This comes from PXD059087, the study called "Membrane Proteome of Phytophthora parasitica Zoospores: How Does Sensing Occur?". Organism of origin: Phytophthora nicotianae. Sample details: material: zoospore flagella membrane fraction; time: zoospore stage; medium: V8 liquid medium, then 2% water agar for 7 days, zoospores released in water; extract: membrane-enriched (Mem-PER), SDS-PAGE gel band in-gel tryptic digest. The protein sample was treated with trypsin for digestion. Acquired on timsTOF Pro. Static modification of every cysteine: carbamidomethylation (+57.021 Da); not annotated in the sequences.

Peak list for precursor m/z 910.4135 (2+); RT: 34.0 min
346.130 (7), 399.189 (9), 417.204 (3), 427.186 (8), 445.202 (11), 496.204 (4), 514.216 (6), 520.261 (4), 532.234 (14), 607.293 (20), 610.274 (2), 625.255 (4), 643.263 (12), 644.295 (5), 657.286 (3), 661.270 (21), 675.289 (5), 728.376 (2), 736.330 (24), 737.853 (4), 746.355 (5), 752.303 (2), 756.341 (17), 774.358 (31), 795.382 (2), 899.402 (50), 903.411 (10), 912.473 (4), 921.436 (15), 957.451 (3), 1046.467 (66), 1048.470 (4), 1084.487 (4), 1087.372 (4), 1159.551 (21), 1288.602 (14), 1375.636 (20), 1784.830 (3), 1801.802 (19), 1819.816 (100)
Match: ETDVSEIFYESDMVR
Posterior probability: 99%
PTMs: none
Calculated monoisotopic mass: 1818.7982 Da
Backbone bonds with an ion: 10 of 14
Measured neutral mass: 1818.812 Da
Peak identities:
346.130 7 b3
399.189 9 n/a
417.204 3 a4
427.186 8 b4-H2O
445.202 11 b4
496.204 4 n/a
514.216 6 b5-H2O
520.261 4 y4
532.234 14 b5
607.293 20 y5
610.274 2 n/a
625.255 4 n/a
643.263 12 b6-H2O
644.295 5 n/a
657.286 3 n/a
661.270 21 b6
675.289 5 n/a
728.376 2 n/a
736.330 24 y6
737.853 4 y12 2+
746.355 5 n/a
752.303 2 n/a
756.341 17 b7-H2O
774.358 31 b7
795.382 2 y13 2+
899.402 50 y7
903.411 10 b8-H2O
912.473 4 n/a
921.436 15 b8
957.451 3 n/a
1046.467 66 y8
1048.470 4 n/a
1084.487 4 b9
1087.372 4 n/a
1159.551 21 y9
1288.602 14 y10
1375.636 20 y11
1784.830 3 n/a
1801.802 19 n/a
1819.816 100 prec